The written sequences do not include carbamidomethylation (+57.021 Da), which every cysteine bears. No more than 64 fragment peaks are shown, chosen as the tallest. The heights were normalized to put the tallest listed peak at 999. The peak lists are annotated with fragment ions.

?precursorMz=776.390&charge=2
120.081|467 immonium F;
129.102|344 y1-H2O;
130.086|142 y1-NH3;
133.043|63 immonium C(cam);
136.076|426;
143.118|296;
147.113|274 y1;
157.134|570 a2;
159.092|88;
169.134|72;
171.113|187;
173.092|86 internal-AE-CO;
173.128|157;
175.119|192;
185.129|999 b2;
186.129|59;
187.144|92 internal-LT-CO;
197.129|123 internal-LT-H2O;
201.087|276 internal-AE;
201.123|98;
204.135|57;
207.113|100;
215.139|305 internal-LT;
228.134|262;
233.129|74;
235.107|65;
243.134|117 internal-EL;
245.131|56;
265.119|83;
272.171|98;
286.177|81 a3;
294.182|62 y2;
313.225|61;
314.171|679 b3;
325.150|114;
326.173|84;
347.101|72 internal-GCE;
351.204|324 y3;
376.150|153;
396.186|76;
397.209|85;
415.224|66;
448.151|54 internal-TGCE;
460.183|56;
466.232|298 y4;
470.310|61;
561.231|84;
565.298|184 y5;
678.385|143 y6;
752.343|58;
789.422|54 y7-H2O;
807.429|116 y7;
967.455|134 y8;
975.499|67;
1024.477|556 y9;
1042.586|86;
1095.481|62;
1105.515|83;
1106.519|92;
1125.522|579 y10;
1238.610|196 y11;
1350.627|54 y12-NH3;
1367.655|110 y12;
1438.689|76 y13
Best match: IAELTGCELVDGFK - near certain, 99%
Chemical formula: C68H110N16O23S; Calculated mass: 1550.7650 Da; Matched intensity: 68%; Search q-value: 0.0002; Precursor neutral mass: 1550.765 Da

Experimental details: Proteolysis was carried out with trypsin. Setup: Q Exactive HF, HCD.